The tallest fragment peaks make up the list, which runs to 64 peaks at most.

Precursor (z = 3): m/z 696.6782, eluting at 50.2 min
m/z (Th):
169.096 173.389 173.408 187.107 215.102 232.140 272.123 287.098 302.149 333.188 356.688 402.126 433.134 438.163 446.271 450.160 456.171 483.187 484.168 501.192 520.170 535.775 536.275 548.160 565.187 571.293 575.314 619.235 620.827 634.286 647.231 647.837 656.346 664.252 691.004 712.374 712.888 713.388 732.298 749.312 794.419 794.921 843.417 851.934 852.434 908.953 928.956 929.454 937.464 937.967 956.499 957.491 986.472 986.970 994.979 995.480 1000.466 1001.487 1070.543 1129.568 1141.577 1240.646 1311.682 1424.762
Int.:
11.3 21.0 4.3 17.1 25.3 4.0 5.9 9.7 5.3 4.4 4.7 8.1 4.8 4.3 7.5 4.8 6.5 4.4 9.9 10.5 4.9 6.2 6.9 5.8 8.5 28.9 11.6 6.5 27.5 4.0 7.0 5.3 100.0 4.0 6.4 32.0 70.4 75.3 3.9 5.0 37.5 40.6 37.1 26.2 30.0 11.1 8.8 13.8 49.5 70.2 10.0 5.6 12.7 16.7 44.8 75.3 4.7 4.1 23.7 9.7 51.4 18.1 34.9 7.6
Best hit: VDGNDYIAVANLMHELTGR 99%
PTMs: none
Formula: C89H142N26O30S
Calculated monoisotopic mass: 2087.0106 Da
Explained intensity: 89%
Cleavages seen: 17 of 18
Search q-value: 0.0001
Species: Ferrimicrobium acidiphilum
What each peak is: a2 (187.107) | b2 (215.102) | y2 (232.140) | b3 (272.123) | int(DGN) (287.098) | y3 (333.188) | y6^2 (356.688) | int(DGND) (402.126) | y4 (446.271) | int(GNDY) (450.160) | b5-H2O (483.187) | b5-NH3 (484.168) | b5 (501.192) | y9^2 (535.775) | y9^2 isotope (536.275) | y10^2 (571.293) | y5 (575.314) | y11^2 (620.827) | b6-NH3 (647.231) | y12-NH3^2 (647.837) | y12^2 (656.346) | b6 (664.252) | prec-NH3^3 (691.004) | y6 (712.374) | y13^2 (712.888) | y13^2 isotope (713.388) | y14^2 (794.419) | y14^2 isotope (794.921) | y7 (843.417) | y15^2 (851.934) | y15^2 isotope (852.434) | y16^2 (908.953) | y17^2 (937.464) | y17^2 isotope (937.967) | y8 (956.499) | y18-NH3^2 (986.472) | y18-NH3^2 isotope (986.970) | y18^2 (994.979) | y18^2 isotope (995.480) | b10-H2O (1000.466) | y9 (1070.543) | y10 (1141.577) | y11 (1240.646) | y12 (1311.682) | y13 (1424.762)

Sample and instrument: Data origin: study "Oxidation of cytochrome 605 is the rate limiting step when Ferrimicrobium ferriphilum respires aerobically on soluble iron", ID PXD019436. The specimen is from Ferrimicrobium acidiphilum DSM 19497. Sample details: run type: fraction series; strain: DSM 19497; material: cells; fraction: basic reverse phase fraction 02. Cleavage enzyme: trypsin. Instrument = Orbitrap Fusion; fragmentation = HCD.